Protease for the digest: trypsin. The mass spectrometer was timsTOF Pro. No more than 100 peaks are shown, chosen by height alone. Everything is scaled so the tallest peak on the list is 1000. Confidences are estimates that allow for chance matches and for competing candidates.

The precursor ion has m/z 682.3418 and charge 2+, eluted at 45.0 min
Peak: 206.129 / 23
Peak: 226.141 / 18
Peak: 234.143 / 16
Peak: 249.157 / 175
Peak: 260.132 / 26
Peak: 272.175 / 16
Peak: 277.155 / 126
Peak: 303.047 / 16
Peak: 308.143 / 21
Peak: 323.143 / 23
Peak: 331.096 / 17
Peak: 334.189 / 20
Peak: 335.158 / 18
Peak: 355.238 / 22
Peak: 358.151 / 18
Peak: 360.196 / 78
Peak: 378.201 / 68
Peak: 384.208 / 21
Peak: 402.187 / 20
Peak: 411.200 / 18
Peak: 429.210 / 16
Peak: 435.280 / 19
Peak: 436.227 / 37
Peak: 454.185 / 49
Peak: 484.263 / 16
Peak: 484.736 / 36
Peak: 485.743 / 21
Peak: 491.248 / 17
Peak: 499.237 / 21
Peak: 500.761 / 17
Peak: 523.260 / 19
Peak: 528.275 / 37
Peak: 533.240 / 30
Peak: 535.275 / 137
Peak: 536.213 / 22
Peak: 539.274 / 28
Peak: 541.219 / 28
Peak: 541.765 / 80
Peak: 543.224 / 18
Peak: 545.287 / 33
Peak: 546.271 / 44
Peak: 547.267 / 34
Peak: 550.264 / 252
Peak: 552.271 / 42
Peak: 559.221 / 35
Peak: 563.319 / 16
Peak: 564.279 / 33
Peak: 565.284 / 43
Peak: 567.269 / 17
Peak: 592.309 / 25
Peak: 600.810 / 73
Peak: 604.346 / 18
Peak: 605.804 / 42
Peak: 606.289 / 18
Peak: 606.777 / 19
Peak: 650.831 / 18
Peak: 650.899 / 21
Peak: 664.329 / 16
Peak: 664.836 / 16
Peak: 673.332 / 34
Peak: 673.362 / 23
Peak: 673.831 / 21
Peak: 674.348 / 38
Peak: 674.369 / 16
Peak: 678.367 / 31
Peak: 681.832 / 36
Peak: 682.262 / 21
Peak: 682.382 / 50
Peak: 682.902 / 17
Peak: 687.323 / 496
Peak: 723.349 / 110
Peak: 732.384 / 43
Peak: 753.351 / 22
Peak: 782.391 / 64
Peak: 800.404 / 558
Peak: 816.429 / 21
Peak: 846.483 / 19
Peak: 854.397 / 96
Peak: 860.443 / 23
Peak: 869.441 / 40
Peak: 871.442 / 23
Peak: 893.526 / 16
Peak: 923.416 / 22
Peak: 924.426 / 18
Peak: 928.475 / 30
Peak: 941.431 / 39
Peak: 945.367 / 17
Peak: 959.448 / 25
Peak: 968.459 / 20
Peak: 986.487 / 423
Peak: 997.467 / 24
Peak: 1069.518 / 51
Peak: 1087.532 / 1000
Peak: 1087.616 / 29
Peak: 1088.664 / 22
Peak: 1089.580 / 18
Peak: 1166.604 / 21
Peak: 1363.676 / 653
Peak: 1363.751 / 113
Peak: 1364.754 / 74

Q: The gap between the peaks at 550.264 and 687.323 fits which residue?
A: Observed difference: 137.059. Matching residue: histidine (H). Residue mass: 137.059.

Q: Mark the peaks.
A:
y2 +SK 234.143
y4 +AM 436.227
y5 +N 550.264
y6 +H 687.323
y7 +I 800.404
y8 +W 986.487
y9 +T 1087.532
y10++ +I 600.810
b2 +YI 277.155
b3 +T 378.201
b4 +W 564.279
b7 +IHN 928.475
y5-NH3 533.240
y6-H2O++ 335.158
y7-H2O 782.391
y8-H2O++ 484.736
y9-H2O 1069.518
b3-H2O 360.196
b4-H2O 546.271
b8-H2O++ 491.248
a2 249.157
precursor-H2O++ 673.332
precursor 1363.676
internal HNA 323.143
internal HNAM 454.185
precursor-H2O++ M+1 673.831

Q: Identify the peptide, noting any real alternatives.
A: YITWIHNAMSK, probability 0.99